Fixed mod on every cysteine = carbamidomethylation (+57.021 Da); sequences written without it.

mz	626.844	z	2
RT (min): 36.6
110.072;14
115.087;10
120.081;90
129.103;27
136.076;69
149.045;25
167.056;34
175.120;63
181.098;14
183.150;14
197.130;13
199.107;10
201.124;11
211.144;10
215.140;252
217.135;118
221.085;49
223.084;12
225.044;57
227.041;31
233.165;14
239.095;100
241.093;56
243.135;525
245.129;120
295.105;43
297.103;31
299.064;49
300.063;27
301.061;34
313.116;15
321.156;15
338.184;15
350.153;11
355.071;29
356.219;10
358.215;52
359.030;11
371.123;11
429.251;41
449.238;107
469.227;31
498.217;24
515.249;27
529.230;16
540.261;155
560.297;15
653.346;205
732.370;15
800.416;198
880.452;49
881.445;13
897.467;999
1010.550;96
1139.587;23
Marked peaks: 120.08 (imm. F) | 136.08 (imm. Y) | 175.12 (y1) | 183.15 (int. IP-28) | 211.14 (int. IP) | 215.14 (a2) | 217.14 (int. PF-28) | 243.14 (b2) | 245.13 (int. PF) | 321.16 (y2-17) | 338.18 (y2) | 356.22 (b3) | 358.22 (int. IPF) | 429.25 (int. PFIA) | 449.24 (y7^2) | 469.23 (y3) | 540.26 (y4) | 653.35 (y5) | 800.42 (y6) | 897.47 (y7) | 1010.55 (y8) | 1139.59 (y9)
Candidate sequences:
#1 LEIPFIAMYR (0.99)
Mods: none
Chemical formula: C60H93N13O14S
Cleavages seen: 9 of 9
Residues whose order the peaks leave open: none

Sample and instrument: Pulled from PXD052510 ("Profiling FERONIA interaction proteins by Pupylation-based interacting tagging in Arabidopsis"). Species of origin: Arabidopsis thaliana. Anti-FLAG immunoprecipitation of pupylated proteins, SDS-PAGE, in-gel trypsin digestion, C18 tip cleanup; Easy-nLC 1200 C18 42-min gradient, Orbitrap Fusion Lumos DDA, label-free quantification in Proteome Discoverer 2.2. Recorded for this sample: strain: Col-0; extract: anti-FLAG immunoprecipitation of pupylated proteins. Enzyme used for proteolysis: trypsin. Spectra were recorded on Orbitrap Fusion Lumos using HCD fragmentation.